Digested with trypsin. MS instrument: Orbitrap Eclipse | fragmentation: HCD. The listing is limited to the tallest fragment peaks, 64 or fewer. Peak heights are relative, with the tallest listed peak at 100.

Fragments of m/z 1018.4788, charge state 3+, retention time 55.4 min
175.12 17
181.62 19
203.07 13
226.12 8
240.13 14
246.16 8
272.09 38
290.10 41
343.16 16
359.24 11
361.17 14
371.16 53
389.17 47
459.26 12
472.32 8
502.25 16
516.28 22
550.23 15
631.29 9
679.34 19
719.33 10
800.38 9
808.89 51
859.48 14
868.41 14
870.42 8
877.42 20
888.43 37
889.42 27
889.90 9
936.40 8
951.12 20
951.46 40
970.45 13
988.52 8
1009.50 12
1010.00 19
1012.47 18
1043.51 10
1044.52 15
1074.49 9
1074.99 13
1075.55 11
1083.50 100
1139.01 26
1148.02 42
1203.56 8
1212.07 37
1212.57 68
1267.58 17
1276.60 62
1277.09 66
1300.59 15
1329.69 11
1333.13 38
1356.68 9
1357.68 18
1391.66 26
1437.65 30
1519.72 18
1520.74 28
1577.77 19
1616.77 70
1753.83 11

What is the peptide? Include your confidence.
SDSVIEKEPEADHPQDSNSEMQQILAR, probability 0.99

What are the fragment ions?
175.12 y1
246.16 y2
359.24 y3
472.32 y4
859.48 y7
988.52 y8
1075.55 y9
1391.66 y12
1519.72 y13
1616.77 y14
808.89 y14^2
1753.83 y15
877.42 y15^2
970.45 y17^2
1083.50 y19^2
1148.02 y20^2
1212.07 y21^2
1333.13 y23^2
951.12 y25^3
203.07 b2
290.10 b3
389.17 b4
502.25 b5
631.29 b6
888.43 b8
1300.59 b12
1437.65 b13
719.33 b13^2
800.38 y14-NH3^2
868.41 y15-H2O^2
1074.49 y19-H2O^2
1074.99 y19-NH3^2
1139.01 y20-H2O^2
1203.56 y21-NH3^2
1267.58 y22-H2O^2
272.09 b3-H2O
371.16 b4-H2O
870.42 b8-H2O
361.17 a4
1012.47 prec-H2O^3
226.12 PQ internal
550.23 PEADH internal
951.46 y25^3 M+1
1212.57 y21^2 M+1
1520.74 y13 M+1